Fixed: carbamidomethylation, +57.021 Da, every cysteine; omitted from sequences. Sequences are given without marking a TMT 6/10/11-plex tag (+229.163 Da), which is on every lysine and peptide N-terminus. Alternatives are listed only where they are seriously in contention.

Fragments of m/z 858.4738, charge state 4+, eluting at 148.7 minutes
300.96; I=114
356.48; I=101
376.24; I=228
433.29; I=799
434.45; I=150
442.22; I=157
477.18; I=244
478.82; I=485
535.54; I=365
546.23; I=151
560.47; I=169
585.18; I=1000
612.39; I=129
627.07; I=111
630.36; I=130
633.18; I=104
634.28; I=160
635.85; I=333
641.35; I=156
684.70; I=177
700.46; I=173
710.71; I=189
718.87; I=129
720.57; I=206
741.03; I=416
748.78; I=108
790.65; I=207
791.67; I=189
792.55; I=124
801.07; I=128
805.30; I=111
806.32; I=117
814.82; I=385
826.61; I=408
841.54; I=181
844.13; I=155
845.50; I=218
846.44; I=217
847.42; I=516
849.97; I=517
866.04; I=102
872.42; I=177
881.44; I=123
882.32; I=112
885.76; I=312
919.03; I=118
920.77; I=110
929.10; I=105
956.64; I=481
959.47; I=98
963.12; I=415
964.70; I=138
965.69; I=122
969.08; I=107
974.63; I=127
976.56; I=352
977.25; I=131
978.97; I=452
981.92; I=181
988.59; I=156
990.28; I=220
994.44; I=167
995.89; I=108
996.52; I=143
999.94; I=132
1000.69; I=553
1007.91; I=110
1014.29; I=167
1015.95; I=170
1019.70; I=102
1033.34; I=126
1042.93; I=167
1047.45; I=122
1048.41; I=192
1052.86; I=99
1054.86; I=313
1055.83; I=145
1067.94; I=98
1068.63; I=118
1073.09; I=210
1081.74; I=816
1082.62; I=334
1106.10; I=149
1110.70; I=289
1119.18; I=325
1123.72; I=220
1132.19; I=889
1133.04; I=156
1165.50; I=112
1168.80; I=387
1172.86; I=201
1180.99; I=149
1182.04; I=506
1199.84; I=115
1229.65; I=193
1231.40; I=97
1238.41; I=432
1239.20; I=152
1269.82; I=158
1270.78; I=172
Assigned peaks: 376.24 y1; 433.29 y2; 546.23 y3; 1033.34 y17(2+); 1081.74 y18(2+); 1132.19 y19(2+); 1182.04 y20(2+); 1238.41 y21(2+); 442.22 b2; 630.36 b4; 956.64 b7; 1168.80 b9; 1269.82 b10; 976.56 b16(2+); 1054.86 b18(2+); 1119.18 b19(2+); 845.50 y6-17; 612.39 b4-18; 434.45 y2 M+1
Match: VLSTLNVLVTPELLETGVECTASNDLGK
P(correct): 90%
Other candidates: none
Modifications: only the fixed ones | Formula: C144[13C]8H258N34[15N]2O50S | Calculated monoisotopic mass: 3429.8682 Da | Precursor mass error: -0.6 ppm | Share of listed intensity explained: 29% | Cleavages seen: 13 of 27 | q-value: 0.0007 | Organism: Homo sapiens | Order taken from the database: V1-L2, S3-T4, L5-V7, E12-T16, G17-V18, C20-D25

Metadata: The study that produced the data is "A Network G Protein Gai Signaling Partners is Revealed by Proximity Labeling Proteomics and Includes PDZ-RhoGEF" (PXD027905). Species: Homo sapiens. Protease for the digest: trypsin. Recorded with CID fragmentation (instrument: Orbitrap Fusion). MS2 resolution: low (0.5 m/z tolerance).